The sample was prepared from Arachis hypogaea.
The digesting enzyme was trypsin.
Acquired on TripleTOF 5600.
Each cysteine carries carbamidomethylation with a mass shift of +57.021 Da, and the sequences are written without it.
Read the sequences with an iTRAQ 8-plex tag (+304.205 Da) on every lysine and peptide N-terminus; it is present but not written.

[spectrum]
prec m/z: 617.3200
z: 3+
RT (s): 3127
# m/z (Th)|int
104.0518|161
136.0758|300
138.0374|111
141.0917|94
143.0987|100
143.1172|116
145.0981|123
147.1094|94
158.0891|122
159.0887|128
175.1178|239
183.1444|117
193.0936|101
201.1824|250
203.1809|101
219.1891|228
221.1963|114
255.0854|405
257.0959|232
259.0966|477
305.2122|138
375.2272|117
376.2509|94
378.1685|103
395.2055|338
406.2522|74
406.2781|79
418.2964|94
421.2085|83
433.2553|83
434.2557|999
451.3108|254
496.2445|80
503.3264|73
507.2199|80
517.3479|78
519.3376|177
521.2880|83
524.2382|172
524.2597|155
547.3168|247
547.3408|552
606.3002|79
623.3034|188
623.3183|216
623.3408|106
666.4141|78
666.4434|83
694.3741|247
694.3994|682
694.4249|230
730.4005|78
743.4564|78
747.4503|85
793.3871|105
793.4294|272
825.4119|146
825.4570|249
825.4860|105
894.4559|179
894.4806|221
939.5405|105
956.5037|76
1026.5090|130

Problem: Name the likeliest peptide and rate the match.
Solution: ELFMMTGLVEGYR
P(correct): 99%

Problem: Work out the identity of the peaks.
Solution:
104.0518	M immonium
136.0758	Y immonium
175.1178	y1
305.2122	whole tag
395.2055	y3
406.2522	a1
434.2557	b1
507.2199	y4-17
519.3376	a2
524.2382	y4
547.3408	b2
606.3002	y5-17
623.3183	y5
666.4141	a3
694.3994	b3
793.4294	y7
825.4570	b4
894.4559	y8
956.5037	b5

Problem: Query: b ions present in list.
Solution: b1, b2, b3, b4 and b5.